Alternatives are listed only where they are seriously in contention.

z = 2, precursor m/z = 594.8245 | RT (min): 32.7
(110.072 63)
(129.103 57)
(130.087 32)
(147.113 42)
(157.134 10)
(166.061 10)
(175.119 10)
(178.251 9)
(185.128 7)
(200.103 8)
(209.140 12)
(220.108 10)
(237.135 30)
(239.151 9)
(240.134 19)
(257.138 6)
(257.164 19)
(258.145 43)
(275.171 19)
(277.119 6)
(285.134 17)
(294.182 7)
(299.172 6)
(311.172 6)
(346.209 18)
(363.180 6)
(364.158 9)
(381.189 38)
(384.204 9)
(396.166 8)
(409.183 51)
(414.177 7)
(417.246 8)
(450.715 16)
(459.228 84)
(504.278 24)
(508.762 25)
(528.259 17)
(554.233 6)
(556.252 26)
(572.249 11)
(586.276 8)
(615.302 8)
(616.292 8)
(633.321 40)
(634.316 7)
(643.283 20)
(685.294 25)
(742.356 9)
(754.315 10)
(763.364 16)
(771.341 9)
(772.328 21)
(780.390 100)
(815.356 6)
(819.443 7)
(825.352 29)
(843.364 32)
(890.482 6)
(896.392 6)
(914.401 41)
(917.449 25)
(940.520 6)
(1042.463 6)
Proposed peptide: LANANM(ox)INALK
Certainty: very likely
Could also be: none in contention
Elemental formula: C50H89N15O16S | Calculated monoisotopic mass: 1187.6332 Da | Error: +1.0 ppm | Explained intensity: 14% | Bond coverage: 4 of 10 | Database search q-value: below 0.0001 | Measured neutral mass: 1187.634 Da | Order not fixed by the main ion series: L1-A2, N5-L10
Assignments: 129.103 = y1-H2O, 130.087 = y1-NH3, 147.113 = y1, 157.134 = a2, 185.128 = b2, 299.172 = b3, 819.443 = y7, 890.482 = y8, 940.520 = y9-CH4SO

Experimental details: Taxon: Moorella thermoacetica ATCC 39073. Recorded for this sample: strain: ATCC 39073. The peptides come from proteins digested with trypsin. How were the spectra acquired? On Orbitrap Fusion Lumos, using HCD.